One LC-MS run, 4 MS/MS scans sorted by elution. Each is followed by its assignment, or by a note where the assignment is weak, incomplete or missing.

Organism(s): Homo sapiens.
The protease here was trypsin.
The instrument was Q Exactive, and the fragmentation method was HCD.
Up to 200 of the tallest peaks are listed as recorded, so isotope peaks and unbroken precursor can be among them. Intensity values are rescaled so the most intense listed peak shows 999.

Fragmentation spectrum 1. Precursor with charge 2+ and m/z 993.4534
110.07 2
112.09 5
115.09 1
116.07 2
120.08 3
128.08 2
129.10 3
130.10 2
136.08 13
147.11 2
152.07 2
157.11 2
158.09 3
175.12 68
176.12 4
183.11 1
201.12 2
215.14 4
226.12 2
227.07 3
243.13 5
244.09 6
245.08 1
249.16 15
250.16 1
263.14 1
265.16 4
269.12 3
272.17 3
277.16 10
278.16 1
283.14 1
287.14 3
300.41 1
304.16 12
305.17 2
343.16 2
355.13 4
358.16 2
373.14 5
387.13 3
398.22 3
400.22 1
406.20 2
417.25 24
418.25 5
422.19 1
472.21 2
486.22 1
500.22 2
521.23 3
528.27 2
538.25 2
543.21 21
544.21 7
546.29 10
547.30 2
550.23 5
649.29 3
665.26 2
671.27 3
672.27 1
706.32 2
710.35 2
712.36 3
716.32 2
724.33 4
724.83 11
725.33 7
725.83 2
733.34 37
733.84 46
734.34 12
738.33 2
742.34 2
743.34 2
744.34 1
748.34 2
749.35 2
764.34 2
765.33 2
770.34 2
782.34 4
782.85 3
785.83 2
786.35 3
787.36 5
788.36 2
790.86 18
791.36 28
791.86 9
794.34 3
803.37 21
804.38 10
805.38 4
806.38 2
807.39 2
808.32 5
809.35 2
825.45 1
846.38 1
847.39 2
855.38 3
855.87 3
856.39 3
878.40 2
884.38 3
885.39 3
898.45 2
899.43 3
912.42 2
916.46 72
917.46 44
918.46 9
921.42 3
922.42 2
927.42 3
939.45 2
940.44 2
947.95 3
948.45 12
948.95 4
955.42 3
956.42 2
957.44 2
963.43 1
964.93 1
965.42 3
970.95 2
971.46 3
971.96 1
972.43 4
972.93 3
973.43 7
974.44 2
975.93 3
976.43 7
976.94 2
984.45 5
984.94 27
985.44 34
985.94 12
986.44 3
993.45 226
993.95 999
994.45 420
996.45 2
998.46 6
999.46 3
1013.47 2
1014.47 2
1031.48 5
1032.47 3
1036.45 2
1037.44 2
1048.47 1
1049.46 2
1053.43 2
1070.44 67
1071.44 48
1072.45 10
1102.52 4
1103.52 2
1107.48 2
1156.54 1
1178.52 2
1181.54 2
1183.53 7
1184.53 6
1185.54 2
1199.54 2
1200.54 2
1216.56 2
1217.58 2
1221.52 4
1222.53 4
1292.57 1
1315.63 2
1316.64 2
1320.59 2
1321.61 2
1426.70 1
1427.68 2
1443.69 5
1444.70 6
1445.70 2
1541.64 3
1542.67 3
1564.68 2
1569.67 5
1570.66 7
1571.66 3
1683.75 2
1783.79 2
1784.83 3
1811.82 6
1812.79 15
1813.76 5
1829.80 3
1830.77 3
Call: YLEDQVNADLPC[+57.0215]EIER with a sodium ion in place of a proton (+21.982 Da) (unlocalised)
Conf.: 0.90
Not ruled out: n/a
What each peak is: immonium R-NH3 at 112.09, immonium Y at 136.08, y1-H2O at 157.11, y1-NH3 at 158.09, y1 at 175.12, y1 M+1 at 176.12, internal LE-CO at 215.14, internal LE at 243.13, a2 at 249.16, a2 M+1 at 250.16, b2 at 277.16, b2 M+1 at 278.16, y2-NH3 at 287.14, y2 at 304.16, y2 M+1 at 305.17, internal PC[+57.0215]E at 387.13, y3-NH3 at 400.22, b3 at 406.20, y3 at 417.25, y3 M+1 at 418.25, internal LPC[+57.0215]E at 500.22, y4-H2O at 528.27, b4 at 543.21, b4 M+1 at 544.21, y4 at 546.29, y4 M+1 at 547.30, b5 at 671.27, b5 M+1 at 672.27, y5 at 706.32, a6 at 742.34, a6 M+1 at 743.34, b6 at 770.34, y13-NH3 2+ at 782.34, y13-NH3 2+ M+1 at 782.85, y6-NH3 at 786.35, y13 2+ at 790.86, y13 2+ M+1 at 791.36, y13 2+ M+2 at 791.86, y6 at 803.37, y6 M+1 at 804.38, y6 M+2 at 805.38, y14-H2O 2+ at 846.38, y14 2+ at 855.38, y14 2+ M+1 at 855.87, b7 at 884.38, b7 M+1 at 885.39, y7-H2O at 898.45, y7-NH3 at 899.43, y7 at 916.46, y7 M+1 at 917.46, y7 M+2 at 918.46, a8 at 927.42, b8 at 955.42, b8 M+1 at 956.42, p-H2O 2+ at 984.45, p-NH3 2+ at 984.94, p-NH3 2+ M+1 at 985.44, p-NH3 2+ M+2 at 985.94, p-NH3 2+ M+3 at 986.44, p 2+ at 993.45, y8-H2O at 1013.47, y8-NH3 at 1014.47, y8 at 1031.48, b9 at 1070.44, b9 M+1 at 1071.44, b9 M+2 at 1072.45, y9 at 1102.52, y9 M+1 at 1103.52, b10 at 1183.53, b10 M+1 at 1184.53, b10 M+2 at 1185.54, y10-NH3 at 1199.54, y10-NH3 M+1 at 1200.54, y10 at 1216.56, y11 at 1315.63, y11 M+1 at 1316.64, y12 at 1443.69, y12 M+1 at 1444.70, y12 M+2 at 1445.70

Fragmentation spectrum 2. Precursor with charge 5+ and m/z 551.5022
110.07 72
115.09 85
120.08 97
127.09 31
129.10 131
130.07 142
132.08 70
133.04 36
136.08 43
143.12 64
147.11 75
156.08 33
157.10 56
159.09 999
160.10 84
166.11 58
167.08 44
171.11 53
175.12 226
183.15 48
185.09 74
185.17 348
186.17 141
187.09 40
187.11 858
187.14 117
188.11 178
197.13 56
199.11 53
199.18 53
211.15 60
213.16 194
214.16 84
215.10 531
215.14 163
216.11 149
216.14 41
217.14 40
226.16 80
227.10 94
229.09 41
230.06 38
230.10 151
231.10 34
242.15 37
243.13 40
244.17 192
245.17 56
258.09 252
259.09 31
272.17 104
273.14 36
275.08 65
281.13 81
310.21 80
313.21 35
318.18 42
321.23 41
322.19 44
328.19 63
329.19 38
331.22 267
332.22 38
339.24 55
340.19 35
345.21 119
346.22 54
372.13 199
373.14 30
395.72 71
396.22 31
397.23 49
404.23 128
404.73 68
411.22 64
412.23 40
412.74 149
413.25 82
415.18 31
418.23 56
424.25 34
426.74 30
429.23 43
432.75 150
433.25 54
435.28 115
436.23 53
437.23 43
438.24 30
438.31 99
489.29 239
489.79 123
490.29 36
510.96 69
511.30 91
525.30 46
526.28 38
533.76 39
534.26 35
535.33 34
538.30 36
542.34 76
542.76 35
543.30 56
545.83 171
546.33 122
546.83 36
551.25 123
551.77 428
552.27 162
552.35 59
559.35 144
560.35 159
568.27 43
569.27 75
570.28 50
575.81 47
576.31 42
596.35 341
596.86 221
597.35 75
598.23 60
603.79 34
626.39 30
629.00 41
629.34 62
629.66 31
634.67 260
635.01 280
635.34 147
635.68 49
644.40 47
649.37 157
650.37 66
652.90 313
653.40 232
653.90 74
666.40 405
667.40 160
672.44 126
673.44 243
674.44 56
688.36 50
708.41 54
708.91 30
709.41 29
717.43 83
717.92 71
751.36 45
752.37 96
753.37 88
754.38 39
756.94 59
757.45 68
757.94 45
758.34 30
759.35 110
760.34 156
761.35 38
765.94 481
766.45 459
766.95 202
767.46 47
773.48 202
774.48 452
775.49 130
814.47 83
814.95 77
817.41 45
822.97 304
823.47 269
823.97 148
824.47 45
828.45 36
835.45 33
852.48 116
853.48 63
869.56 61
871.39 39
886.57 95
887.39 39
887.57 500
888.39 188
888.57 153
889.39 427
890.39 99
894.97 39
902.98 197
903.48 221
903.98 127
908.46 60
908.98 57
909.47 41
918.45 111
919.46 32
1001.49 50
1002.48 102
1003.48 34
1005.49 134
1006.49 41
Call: KPLVNNWPC[+57.0215]NPELTLIAHLPDRR
Conf.: 0.99
Not ruled out: n/a
What each peak is: immonium H at 110.07, immonium C(cam) at 133.04, immonium W at 159.09, immonium W M+1 at 160.10, y2 2+ at 166.11, y1 at 175.12, b4-NH3 2+ at 211.15, b2 at 226.16, internal PLV at 310.21, y2-H2O at 313.21, b3-H2O at 321.23, internal IAH at 322.19, y2 at 331.22, y2 M+1 at 332.22, b3 at 339.24, internal PEL at 340.19, internal PC[+57.0215]N at 372.13, internal PC[+57.0215]N M+1 at 373.14, y6 2+ at 397.23, b7-NH3 2+ at 418.23, b7 2+ at 426.74, y7 2+ at 432.75, y7 2+ M+1 at 433.25, b4 at 438.31, y8 2+ at 489.29, y8 2+ M+1 at 489.79, y8 2+ M+2 at 490.29, y13 3+ at 510.96, y13 3+ M+1 at 511.30, y4-NH3 at 526.28, b5-NH3 at 535.33, internal PLVNN at 538.30, y4 at 543.30, y9 2+ at 545.83, y9 2+ M+1 at 546.33, y9 2+ M+2 at 546.83, y10 2+ at 596.35, y10 2+ M+1 at 596.86, y10 2+ M+2 at 597.35, internal PC[+57.0215]NPE at 598.23, b10-NH3 2+ at 603.79, y16 3+ at 634.67, y16 3+ M+1 at 635.01, y16 3+ M+2 at 635.34, y16 3+ M+3 at 635.68, b6-NH3 at 649.37, y11 2+ at 652.90, y11 2+ M+1 at 653.40, y11 2+ M+2 at 653.90, b6 at 666.40, b6 M+1 at 667.40, y12-H2O 2+ at 708.41, y12-H2O 2+ M+1 at 708.91, y12-H2O 2+ M+2 at 709.41, y13-H2O 2+ at 756.94, y13-H2O 2+ M+1 at 757.45, y13 2+ at 765.94, y13 2+ M+1 at 766.45, y13 2+ M+2 at 766.95, y14 2+ at 822.97, y14 2+ M+1 at 823.47, y14 2+ M+2 at 823.97, y14 2+ M+3 at 824.47, b7-NH3 at 835.45, b7 at 852.48, b7 M+1 at 853.48, y15 2+ at 902.98, y15 2+ M+1 at 903.48, y15 2+ M+2 at 903.98

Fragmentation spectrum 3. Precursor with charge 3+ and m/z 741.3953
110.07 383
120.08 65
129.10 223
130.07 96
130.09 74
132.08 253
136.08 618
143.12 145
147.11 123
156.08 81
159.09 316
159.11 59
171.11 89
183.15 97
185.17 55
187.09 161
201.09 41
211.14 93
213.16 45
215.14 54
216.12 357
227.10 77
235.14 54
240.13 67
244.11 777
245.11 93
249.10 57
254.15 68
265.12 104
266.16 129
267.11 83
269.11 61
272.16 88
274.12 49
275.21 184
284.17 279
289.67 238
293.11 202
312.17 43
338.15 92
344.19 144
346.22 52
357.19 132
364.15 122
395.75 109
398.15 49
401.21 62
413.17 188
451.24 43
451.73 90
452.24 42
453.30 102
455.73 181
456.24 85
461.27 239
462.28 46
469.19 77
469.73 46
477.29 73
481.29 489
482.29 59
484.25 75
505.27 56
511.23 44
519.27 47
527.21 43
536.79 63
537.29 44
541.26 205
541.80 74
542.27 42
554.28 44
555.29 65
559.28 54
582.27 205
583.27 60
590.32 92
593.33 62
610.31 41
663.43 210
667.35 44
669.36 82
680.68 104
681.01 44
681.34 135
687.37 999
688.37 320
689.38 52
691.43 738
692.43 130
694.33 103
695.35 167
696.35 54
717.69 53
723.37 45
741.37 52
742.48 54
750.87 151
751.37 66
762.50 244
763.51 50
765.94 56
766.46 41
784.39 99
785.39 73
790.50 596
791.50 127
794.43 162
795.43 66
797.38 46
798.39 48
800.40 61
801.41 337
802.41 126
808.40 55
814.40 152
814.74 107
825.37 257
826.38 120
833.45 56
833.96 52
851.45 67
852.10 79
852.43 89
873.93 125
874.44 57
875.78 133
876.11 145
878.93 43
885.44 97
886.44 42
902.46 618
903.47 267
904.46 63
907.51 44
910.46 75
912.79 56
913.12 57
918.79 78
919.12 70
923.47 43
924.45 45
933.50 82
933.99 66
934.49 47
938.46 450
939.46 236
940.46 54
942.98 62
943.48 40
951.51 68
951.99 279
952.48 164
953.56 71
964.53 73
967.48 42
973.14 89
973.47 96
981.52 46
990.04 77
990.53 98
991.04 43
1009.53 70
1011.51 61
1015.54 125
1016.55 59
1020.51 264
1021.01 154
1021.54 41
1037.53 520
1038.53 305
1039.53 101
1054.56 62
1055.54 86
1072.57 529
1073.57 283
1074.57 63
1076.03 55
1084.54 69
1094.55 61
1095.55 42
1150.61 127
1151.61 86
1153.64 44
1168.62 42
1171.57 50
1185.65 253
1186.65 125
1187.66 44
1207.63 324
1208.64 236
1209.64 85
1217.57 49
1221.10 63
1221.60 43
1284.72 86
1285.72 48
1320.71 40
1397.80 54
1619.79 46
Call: unassigned

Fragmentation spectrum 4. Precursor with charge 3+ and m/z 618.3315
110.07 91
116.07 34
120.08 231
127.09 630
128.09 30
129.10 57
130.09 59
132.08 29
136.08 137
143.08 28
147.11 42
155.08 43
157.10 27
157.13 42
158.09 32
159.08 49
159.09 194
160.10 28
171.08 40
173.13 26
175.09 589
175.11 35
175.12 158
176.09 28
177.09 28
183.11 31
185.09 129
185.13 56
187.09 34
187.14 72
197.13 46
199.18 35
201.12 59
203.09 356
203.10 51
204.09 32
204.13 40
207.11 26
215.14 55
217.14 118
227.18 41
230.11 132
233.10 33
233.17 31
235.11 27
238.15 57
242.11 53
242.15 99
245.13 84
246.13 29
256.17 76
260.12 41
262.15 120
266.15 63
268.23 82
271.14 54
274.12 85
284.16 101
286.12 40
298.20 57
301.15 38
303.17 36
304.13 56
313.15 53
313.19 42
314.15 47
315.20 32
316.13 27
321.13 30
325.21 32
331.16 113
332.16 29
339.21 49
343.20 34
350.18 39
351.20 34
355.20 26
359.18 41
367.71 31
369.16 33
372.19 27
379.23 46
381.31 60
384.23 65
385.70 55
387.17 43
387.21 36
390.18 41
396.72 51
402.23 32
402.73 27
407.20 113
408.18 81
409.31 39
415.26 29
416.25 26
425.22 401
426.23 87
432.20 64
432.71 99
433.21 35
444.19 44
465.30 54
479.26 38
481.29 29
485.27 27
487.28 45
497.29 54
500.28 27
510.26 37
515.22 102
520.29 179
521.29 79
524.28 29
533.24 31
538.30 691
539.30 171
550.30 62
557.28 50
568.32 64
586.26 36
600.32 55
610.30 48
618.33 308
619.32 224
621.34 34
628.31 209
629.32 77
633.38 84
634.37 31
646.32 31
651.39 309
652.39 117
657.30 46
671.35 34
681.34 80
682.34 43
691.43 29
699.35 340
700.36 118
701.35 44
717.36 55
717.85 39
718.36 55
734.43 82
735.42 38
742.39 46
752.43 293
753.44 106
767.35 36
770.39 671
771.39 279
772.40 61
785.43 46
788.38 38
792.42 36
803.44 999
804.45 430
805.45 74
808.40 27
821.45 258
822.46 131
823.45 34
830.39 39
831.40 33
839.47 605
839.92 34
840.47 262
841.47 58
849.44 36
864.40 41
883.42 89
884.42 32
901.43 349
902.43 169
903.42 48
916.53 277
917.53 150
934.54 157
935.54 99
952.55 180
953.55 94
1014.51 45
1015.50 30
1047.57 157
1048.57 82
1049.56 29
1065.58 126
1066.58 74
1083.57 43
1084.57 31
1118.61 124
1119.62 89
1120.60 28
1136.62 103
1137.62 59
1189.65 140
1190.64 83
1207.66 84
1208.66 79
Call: AMTT[-18.0106]GAIAAMLSTILYSR
Conf.: 0.65
Not ruled out: AMT[-18.0106]TGAIAAMLSTILYSR, 0.05
What each peak is (best match): immonium Y at 136.08, internal AA at 143.08, internal TT[-18.0106]-CO at 157.10, internal AI-CO at 157.13, y1-NH3 at 158.09, internal LS-CO at 173.13, a2 at 175.09, y1 at 175.12, a2 M+1 at 176.09, internal LS-H2O at 183.11, internal TT[-18.0106] at 185.09, internal AI at 185.13, internal TI-CO at 187.14, internal TI-H2O at 197.13, internal IL-CO at 199.18, internal LS at 201.12, b2 at 203.09, b2 M+1 at 204.09, internal TI at 215.14, internal IL at 227.18, internal MT at 233.10, internal TT[-18.0106]G at 242.11, internal GAI at 242.15, y2-NH3 at 245.13, internal AIA at 256.17, y2 at 262.15, internal AAM at 274.12, b3-H2O at 286.12, b3 at 304.13, internal TT[-18.0106]GA at 313.15, internal GAIA at 313.19, internal MLS-H2O at 314.15, internal MTT[-18.0106] at 316.13, internal MLS at 332.16, a4 at 359.18, y6-H2O 2+ at 367.71, b4-H2O at 369.16, b4 at 387.17, internal IAAM at 387.21, y3-H2O at 407.20, internal LSTI at 415.26, y3 at 425.22, b5 at 444.19, y4-H2O at 520.29, y4 at 538.30, y4 M+1 at 539.30, a7 at 600.32, b7-H2O at 610.30, p 3+ at 618.33, b7 at 628.31, b7 M+1 at 629.32, y5-H2O at 633.38, y5 at 651.39, y5 M+1 at 652.39, b8-H2O at 681.34, b8-H2O M+1 at 682.34, b8 at 699.35, b8 M+1 at 700.36, y6 at 752.43, y6 M+1 at 753.44, b9 at 770.39, b9 M+1 at 771.39, b9 M+2 at 772.40, y7-H2O at 821.45, y7-H2O M+1 at 822.46, y7 at 839.47, y7 M+1 at 840.47, y7 M+2 at 841.47, b10-H2O at 883.42, b10-H2O M+1 at 884.42, b10 at 901.43, b10 M+1 at 902.43, y8-H2O at 934.54, y8-H2O M+1 at 935.54, y8 at 952.55, y8 M+1 at 953.55, b11 at 1014.51, b11 M+1 at 1015.50, y9-H2O at 1065.58, y9-H2O M+1 at 1066.58, y10-H2O at 1136.62, y10-H2O M+1 at 1137.62, y11-H2O at 1207.66, y11-H2O M+1 at 1208.66